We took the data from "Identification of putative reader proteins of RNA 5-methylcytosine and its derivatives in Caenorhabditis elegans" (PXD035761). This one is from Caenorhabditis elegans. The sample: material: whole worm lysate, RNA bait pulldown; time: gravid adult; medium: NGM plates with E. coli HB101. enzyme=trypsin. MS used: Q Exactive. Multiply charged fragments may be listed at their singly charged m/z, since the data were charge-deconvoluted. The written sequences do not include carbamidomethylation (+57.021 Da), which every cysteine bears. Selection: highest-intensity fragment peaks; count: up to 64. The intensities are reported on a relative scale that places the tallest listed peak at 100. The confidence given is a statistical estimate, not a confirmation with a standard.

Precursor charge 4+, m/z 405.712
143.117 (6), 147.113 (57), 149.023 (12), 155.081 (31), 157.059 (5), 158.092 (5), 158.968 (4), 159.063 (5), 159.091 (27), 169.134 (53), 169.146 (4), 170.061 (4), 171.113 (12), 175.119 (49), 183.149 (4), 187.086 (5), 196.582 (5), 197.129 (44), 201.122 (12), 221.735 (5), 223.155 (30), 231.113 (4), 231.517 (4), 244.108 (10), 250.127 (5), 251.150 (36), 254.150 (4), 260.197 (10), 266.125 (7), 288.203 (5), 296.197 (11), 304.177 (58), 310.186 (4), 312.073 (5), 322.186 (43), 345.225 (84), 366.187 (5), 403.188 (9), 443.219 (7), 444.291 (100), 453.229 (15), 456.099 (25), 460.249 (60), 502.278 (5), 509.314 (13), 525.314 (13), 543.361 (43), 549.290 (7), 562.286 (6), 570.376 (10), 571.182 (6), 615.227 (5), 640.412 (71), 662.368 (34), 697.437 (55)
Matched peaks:
304.177  b3-18
147.113  y1
322.186  b3
251.150  b2
662.368  y6
223.155  a2
159.091  Imm-W
453.229  b4
525.314  y5
260.197  y2
266.125  HGA internal
Sequence: HIAMYGWVHGAHLK (prob. 99%)
Molecular formula: C76H110N22O16S
Calculated monoisotopic mass: 1618.8191 Da
Explained intensity: 28%
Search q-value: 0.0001
Organism: Caenorhabditis elegans
Measured neutral mass: 1618.819 Da
Order not fixed by the main ion series: H1-I2, Y5-V8, G10-H12